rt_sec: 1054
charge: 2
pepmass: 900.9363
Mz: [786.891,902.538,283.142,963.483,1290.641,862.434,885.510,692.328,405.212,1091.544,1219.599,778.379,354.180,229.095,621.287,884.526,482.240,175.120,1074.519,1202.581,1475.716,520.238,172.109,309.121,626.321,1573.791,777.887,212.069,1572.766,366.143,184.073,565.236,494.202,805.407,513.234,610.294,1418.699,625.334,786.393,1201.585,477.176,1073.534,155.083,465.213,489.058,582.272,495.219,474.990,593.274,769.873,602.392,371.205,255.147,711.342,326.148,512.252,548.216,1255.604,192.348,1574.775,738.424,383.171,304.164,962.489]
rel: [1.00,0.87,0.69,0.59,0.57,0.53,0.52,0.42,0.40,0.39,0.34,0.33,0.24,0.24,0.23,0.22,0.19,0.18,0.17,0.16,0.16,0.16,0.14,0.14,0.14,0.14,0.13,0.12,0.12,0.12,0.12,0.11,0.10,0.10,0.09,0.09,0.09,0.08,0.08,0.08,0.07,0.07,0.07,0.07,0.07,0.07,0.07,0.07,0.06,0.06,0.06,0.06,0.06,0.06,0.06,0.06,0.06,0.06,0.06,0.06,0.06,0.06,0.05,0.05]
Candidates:
1. NNPGQAQQTGLATN(deam)TER	0.99
Chemical formula: C71H117N25O30 | Mass error: +10.1 ppm | Protein: Protein SLX4IP (SLX4IP, Q5VYV7) | Measured neutral mass: 1799.858 Da | Residues whose order the peaks leave open: none
Ions assigned:
- 155.08: internal PG
- 175.12: y1+
- 212.07: b2-NH3+
- 229.10: b2+
- 283.14: internal PGQ
- 304.16: y2+
- 309.12: b3-NH3+
- 326.15: b3+
- 354.18: internal PGQA
- 366.14: b4-NH3+
- 383.17: b4+
- 405.21: y3+
- 482.24: y9++
- 494.20: b5-NH3+
- 520.24: y4+
- 565.24: b6-NH3+
- 582.27: b6+
- 610.29: internal PGQAQQ
- 621.29: y5+
- 692.33: y6+
- 777.89: y15-H2O++
- 778.38: y15-NH3++
- 786.89: y15++
- 805.41: y7+
- 862.43: y8+
- 963.48: y9+
- 1073.53: y10-H2O+
- 1074.52: y10-NH3+
- 1091.54: y10+
- 1201.59: y11-H2O+
- 1202.58: y11-NH3+
- 1219.60: y11+
- 1290.64: y12+
- 1418.70: y13+
- 1475.72: y14+
- 1572.77: y15+

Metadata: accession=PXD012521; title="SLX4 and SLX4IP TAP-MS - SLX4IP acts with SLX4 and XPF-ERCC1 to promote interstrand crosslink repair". The sample was sourced from Homo sapiens. Protein cleavage by trypsin. Fragment spectra were generated by HCD and measured on Q Exactive.